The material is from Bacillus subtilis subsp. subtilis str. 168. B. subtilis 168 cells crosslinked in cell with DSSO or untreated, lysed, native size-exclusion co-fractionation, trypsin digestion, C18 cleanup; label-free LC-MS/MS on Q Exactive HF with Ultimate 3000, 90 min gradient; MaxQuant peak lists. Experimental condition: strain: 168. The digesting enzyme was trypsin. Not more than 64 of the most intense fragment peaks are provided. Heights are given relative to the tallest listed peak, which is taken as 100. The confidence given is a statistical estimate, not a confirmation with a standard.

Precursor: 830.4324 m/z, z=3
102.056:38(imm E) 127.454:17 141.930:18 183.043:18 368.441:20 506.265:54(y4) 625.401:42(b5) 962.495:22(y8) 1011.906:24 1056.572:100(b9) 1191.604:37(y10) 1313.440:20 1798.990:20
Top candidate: IREIITSNEIETQDELVDMLK (confidence 90%)
From protein: Arginine repressor (argR, P17893) | Protein's organism: Bacillus subtilis | Observed mass: 2488.275 Da